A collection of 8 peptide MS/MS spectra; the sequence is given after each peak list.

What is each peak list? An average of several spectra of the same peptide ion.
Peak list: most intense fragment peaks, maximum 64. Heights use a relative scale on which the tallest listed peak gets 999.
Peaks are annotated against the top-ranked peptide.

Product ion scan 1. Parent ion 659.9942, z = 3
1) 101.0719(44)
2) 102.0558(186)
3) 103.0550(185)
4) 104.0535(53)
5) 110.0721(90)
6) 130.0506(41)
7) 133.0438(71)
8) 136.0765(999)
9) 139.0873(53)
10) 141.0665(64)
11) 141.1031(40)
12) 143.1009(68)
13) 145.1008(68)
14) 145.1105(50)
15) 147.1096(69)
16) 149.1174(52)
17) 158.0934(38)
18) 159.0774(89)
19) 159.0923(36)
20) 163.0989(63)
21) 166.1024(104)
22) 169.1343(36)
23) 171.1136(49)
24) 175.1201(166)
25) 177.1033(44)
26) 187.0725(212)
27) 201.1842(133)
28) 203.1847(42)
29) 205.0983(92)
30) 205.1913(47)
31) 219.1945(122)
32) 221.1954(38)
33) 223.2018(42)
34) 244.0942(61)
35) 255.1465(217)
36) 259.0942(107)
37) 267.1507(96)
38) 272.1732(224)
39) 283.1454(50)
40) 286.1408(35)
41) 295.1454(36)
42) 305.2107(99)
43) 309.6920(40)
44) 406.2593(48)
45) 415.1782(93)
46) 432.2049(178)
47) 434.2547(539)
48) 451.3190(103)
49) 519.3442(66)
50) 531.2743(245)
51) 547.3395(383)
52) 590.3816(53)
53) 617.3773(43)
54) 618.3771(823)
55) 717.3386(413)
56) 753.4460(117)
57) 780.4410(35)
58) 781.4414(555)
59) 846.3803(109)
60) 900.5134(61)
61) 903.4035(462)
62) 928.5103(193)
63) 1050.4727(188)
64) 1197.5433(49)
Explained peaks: E immonium = 102.06, C(cam) immonium = 133.04, Y immonium = 136.08, y1-NH3 = 158.09, int(GE-CO) = 159.08, y1 = 175.12, int(FG-CO) = 177.10, int(GE) = 187.07, int(FG) = 205.10, int(GEG) = 244.09, y2-NH3 = 255.15, int(FF-CO) = 267.15, y2 = 272.17, int(GEV) = 286.14, int(FF) = 295.15, whole tag = 305.21, a1 = 406.26, y3-NH3 = 415.18, y3 = 432.20, b1 = 434.25, a2 = 519.34, y4 = 531.27, b2 = 547.34, a3 = 590.38, b3 = 618.38, y6 = 717.34, a4 = 753.45, b4 = 781.44, y7 = 846.38, a5 = 900.51, y8 = 903.40, b5 = 928.51, y9 = 1050.47, y10 = 1197.54
Interpretation: (+304.21)-EIAYFFGEGEVC(+57.02)PR, 0.99

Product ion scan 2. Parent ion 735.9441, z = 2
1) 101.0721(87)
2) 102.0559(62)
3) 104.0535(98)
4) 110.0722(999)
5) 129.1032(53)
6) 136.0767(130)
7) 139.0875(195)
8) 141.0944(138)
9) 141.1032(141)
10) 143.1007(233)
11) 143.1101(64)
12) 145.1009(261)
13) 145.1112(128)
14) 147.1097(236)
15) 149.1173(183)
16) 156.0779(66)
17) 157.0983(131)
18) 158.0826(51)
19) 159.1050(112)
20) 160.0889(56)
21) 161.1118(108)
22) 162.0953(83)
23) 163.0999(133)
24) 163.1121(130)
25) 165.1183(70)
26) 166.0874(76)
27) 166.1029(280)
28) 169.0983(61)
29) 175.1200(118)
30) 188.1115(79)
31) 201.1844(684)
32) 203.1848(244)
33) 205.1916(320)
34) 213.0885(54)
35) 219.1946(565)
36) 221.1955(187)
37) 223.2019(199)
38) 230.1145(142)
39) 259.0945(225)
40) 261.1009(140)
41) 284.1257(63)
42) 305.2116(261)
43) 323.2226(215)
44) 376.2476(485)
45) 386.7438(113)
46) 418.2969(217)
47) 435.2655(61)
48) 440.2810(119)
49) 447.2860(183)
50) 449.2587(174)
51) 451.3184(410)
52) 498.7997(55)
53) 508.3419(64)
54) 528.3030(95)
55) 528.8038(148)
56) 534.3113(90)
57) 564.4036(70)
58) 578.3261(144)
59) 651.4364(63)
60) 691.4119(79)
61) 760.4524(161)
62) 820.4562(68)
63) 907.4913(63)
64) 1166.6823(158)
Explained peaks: E immonium = 102.06, M immonium = 104.05, whole tag = 305.21, b1 = 376.25, b2 = 447.29, y1 = 451.32, y2 = 564.40, b3 = 578.33, y3 = 651.44, b4 = 691.41, b5 = 820.46, b6 = 907.49
Interpretation: (+304.21)-AAMLESLK(+304.21), 0.99

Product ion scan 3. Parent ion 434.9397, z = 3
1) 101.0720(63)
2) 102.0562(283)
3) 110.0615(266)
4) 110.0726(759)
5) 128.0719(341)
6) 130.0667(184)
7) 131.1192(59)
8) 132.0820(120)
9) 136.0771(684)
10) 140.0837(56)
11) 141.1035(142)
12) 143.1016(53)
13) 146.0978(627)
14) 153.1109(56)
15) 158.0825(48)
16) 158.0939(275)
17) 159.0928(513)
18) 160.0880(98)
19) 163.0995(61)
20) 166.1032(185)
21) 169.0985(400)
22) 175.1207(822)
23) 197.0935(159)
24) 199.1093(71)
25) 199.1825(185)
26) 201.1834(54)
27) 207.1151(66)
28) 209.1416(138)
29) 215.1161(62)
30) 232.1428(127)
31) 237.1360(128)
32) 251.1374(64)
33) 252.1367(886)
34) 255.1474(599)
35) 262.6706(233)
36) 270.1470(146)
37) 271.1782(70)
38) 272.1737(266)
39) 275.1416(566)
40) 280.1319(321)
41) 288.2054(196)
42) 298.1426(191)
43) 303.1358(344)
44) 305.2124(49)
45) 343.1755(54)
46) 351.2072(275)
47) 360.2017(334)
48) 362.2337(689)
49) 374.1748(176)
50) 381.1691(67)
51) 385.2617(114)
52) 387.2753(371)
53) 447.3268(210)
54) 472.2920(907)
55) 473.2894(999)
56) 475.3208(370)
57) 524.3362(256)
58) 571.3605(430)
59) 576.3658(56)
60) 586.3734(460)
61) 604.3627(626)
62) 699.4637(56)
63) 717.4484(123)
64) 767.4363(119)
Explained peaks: Q immonium = 101.07, E immonium = 102.06, y1-NH3 = 158.09, y1 = 175.12, y2-NH3 = 215.12, y2 = 232.14, whole tag = 305.21, y3-NH3 = 343.18, y3 = 360.20, b1 = 362.23, a2 = 447.33, y4 = 473.29, b2 = 475.32, a3 = 576.37, y5 = 586.37, b3 = 604.36, y6 = 699.46, b4 = 717.45
Interpretation: (+304.21)-GLEIILQGR, 0.99

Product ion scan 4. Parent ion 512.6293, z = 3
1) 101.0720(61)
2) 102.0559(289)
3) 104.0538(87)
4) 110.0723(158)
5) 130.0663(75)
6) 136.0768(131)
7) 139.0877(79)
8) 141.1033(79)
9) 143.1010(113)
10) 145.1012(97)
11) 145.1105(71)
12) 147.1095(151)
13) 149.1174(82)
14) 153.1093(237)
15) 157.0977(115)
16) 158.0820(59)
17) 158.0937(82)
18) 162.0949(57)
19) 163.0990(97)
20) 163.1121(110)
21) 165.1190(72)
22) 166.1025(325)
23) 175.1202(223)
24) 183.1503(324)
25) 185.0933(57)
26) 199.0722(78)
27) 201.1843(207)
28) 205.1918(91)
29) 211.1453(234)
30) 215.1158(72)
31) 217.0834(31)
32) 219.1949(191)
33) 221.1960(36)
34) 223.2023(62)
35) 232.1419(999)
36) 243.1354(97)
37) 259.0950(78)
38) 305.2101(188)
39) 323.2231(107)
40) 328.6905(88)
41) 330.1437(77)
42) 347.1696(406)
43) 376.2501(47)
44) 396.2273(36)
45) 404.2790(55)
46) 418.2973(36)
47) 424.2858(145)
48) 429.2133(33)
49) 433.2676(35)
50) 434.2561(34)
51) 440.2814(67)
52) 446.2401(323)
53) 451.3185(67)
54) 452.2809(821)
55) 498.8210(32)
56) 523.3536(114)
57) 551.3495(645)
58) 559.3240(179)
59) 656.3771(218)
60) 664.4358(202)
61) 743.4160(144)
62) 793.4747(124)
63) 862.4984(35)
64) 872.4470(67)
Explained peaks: E immonium = 102.06, int(SP-CO) = 157.10, y1-NH3 = 158.09, y1 = 175.12, int(PL-CO) = 183.15, int(SP) = 185.09, int(ES-H2O) = 199.07, int(PL) = 211.15, y2-NH3 = 215.12, int(ES) = 217.08, y2 = 232.14, int(LE) = 243.14, whole tag = 305.21, y6++ = 328.69, y3-NH3 = 330.14, y3 = 347.17, a1 = 424.29, y4-NH3 = 429.21, y4 = 446.24, b1 = 452.28, a2 = 523.35, b2 = 551.35, y5 = 559.32, y6 = 656.38, b3 = 664.44, y7 = 743.42, b4 = 793.47, b5-H2O = 862.50, y8 = 872.45
Interpretation: (+304.21)-FVLESPLVN(+0.98)GR, 0.99

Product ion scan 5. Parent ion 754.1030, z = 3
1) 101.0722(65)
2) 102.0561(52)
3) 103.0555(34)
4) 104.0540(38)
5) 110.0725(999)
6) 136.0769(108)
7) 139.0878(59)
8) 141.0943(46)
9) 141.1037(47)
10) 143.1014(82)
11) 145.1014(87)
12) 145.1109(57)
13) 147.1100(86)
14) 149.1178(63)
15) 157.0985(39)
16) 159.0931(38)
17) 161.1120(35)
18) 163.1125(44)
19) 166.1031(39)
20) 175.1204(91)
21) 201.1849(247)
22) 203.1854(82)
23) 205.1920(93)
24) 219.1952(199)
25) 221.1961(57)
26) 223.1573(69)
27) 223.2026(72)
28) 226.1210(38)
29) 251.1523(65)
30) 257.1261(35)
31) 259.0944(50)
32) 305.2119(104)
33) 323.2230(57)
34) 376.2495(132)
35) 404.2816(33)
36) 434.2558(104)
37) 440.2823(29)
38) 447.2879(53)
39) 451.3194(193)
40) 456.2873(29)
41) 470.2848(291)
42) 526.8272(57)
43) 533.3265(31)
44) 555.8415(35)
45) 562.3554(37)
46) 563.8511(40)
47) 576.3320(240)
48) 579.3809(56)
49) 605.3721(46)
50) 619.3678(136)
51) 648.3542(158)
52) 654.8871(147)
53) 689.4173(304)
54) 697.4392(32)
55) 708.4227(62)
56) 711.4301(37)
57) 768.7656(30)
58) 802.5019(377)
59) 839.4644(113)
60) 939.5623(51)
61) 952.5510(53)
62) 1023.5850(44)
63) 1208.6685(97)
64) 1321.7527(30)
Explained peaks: Q immonium = 101.07, E immonium = 102.06, M immonium = 104.05, H immonium = 110.07, int(IH-CO) = 223.16, int(IH) = 251.15, int(GQA) = 257.13, whole tag = 305.21, b1 = 376.25, b2 = 447.29, y1 = 451.32, b6++ = 470.28, b7++ = 526.83, y2-NH3 = 562.36, b3 = 576.33, y2 = 579.38, b9++ = 619.37, b10++ = 654.89, b4 = 689.42, y3 = 708.42, b11++ = 711.43, b5 = 802.50, y4 = 839.46, b6 = 939.56, y5 = 952.55, y6 = 1023.59, y8 = 1208.67, y9 = 1321.75
Interpretation: (+304.21)-AAEIIHIGQAIMEQK(+304.21), 0.99

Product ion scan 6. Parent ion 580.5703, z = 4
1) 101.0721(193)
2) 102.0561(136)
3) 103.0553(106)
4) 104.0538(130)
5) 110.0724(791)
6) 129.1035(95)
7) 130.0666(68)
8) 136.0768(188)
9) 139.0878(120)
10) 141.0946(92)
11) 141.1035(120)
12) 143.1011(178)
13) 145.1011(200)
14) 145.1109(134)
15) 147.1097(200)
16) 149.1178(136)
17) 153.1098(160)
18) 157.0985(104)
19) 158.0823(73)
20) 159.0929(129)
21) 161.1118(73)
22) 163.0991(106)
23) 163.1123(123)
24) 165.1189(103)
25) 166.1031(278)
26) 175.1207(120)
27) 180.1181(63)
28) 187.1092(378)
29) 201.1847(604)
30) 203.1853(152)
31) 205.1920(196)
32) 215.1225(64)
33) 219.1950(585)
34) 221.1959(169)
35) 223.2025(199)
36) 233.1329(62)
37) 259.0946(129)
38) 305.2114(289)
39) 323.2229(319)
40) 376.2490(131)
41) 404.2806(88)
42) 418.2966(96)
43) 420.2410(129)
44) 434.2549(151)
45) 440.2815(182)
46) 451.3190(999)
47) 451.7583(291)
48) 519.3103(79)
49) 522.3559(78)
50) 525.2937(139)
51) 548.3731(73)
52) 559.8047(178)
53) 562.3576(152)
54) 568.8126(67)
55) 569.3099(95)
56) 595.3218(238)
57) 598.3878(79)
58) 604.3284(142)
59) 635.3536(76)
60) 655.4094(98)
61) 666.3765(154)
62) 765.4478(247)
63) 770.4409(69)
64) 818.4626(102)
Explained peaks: Q immonium = 101.07, H immonium = 110.07, whole tag = 305.21, b1 = 420.24, y1 = 451.32, b5++ = 451.76, b2 = 519.31, b6++ = 525.29, b7-H2O++ = 559.80, b7++ = 568.81, b7++ isotope = 569.31, b8-H2O++ = 595.32, y2 = 598.39, b8++ = 604.33, y3 = 655.41, b3 = 666.38, b4 = 765.45, y4 = 770.44
Interpretation: (+304.21)-DVFVHFSAIQTN(+0.98)GFK(+304.21), 0.99

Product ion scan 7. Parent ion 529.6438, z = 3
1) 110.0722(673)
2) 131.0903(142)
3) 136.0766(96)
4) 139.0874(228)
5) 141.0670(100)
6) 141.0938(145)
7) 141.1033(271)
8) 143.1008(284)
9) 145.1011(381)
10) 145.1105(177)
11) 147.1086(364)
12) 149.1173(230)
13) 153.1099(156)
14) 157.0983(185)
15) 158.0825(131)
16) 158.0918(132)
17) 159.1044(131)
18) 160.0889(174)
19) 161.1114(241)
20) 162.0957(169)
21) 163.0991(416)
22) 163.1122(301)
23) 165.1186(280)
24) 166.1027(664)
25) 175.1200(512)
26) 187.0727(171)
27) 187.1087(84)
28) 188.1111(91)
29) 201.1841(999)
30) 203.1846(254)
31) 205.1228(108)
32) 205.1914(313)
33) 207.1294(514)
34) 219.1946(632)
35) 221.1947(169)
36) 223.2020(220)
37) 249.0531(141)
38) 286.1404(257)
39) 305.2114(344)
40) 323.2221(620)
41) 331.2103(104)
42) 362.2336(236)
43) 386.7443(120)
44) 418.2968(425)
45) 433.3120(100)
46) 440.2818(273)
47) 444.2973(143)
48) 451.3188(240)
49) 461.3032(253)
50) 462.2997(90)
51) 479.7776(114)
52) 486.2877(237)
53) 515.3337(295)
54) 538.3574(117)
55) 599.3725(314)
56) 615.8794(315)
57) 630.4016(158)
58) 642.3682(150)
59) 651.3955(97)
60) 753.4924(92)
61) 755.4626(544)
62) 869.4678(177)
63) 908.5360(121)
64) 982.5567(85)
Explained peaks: y1-NH3 = 158.09, y1 = 175.12, whole tag = 305.21, y3 = 331.21, y4 = 444.30, y5 = 515.33, y9-H2O = 908.54
Interpretation: (+304.21)-ADVAPSNLAIVGR, 0.90

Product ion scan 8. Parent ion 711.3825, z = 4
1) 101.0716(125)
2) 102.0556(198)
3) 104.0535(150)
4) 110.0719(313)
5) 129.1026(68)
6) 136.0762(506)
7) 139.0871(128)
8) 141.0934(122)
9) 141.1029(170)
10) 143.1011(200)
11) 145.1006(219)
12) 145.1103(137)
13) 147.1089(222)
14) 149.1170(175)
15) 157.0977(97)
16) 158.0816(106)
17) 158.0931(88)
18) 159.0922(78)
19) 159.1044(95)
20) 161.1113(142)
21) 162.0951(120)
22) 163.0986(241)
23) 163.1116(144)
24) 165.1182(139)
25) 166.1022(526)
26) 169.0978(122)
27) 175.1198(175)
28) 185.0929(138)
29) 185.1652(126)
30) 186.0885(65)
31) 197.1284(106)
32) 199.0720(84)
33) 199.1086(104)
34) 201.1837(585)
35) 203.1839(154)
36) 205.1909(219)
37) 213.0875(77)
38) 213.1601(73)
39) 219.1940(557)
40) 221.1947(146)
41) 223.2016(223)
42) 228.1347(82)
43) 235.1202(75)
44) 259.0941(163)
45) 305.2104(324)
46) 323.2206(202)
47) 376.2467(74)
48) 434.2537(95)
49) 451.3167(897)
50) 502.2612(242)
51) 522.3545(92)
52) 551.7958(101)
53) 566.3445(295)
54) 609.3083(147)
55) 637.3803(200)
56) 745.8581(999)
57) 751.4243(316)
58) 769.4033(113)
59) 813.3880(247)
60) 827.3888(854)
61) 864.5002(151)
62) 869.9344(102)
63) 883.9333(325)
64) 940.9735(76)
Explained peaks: E immonium = 102.06, H immonium = 110.07, Y immonium = 136.08, int(NA-CO) = 158.09, int(IV-CO) = 185.17, int(NA) = 186.09, int(TP) = 199.11, int(IV) = 213.16, int(LN) = 228.13, int(PH) = 235.12, whole tag = 305.21, b1 = 376.25, y1 = 451.32, b6++ = 502.26, b7++ = 551.80, y2 = 566.34, b8++ = 609.31, y3 = 637.38, b11++ = 745.86, y4 = 751.42, b4 = 769.40, b12++ = 827.39, y5 = 864.50, b13++ = 883.93
Interpretation: (+304.21)-AEYTPHVDTGDYIIVLNADK(+304.21), 0.99

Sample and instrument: Derived from Escherichia coli. Fragmentation method: HCD.